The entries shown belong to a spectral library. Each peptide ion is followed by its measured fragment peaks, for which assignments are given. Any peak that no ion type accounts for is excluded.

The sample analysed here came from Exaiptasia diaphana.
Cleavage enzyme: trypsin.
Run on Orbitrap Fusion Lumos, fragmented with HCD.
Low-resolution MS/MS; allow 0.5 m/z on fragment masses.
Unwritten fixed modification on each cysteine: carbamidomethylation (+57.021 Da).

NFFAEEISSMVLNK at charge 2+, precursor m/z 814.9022
120.1	100	Imm-F
129.2	41	y1-H2O
147.1	26	y1
234.2	95	a2
243.2	20	y2-H2O
244.2	25	b2-H2O or y2-NH3
261.2	26	y2
262.2	55	b2
357.2	20	y3-NH3
374.3	45	y3
409.3	58	b3
410.2	19	b3 isotope
473.4	22	y4
604.4	21	y5
691.5	20	y6
778.4	45	y7
891.6	36	y8
892.4	23	y8 isotope
1020.6	34	y9
1149.7	30	y10
1220.7	43	y11
1367.8	26	y12
Confidence in the match: 0.99

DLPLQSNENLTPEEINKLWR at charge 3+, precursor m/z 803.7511
175.1	16	y1
201.2	45	a2
326.3	16	b3
593.0	49	y9++
643.5	20	y10++
716.5	23	y5
728.1	30	y18+++
829.5	14	y6
958.5	18	y7
1042.9	15	y17++
1087.6	13	y8
1184.7	100	y9
1185.7	75	y9 isotope
1285.7	19	y10
1286.7	19	y10 isotope
Confidence in the match: 0.99

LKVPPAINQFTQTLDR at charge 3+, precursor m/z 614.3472
120.2	97	Imm-F
175.2	90	y1
214.2	64	a2
242.2	44	b2
341.2	65	b3
504.5	59	y4
596.4	37	b11-H2O++
605.6	58	b11++
632.4	40	y5
719.6	37	b7
733.5	100	y6
734.4	60	y6 isotope
750.9	42	y13++
880.5	73	y7
881.5	43	y7 isotope
1008.6	48	y8
Confidence in the match: 0.99

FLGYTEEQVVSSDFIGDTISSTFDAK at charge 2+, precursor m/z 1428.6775
218.1	23	y2
233.2	19	a2
261.2	16	b2
318.2	28	b3
333.2	17	y3
453.3	19	a4
480.4	23	y4
564.4	16	b5-H2O or y5-NH3
581.3	26	y5
668.4	36	y6
669.3	12	y6 isotope
693.3	24	b6-H2O
711.4	10	b6
755.4	83	y7
756.4	30	y7 isotope
822.4	16	b7-H2O
840.5	19	b7
868.5	26	y8
869.5	10	y8 isotope
950.5	14	b8-H2O
951.5	16	b8-NH3 or y9-H2O
968.5	30	b8
969.5	66	y9
970.6	23	y9 isotope
1049.5	16	b9-H2O
1067.6	37	b9
1068.5	22	b9 isotope
1084.6	18	y10
1141.6	100	y11
1142.6	54	y11 isotope
1166.6	15	b10
1167.6	10	b10 isotope
1254.6	28	y12
1255.7	16	y12 isotope
1401.7	19	y13
1402.7	13	y13 isotope
1690.8	18	y16
1691.9	11	y16 isotope
Confidence in the match: 0.99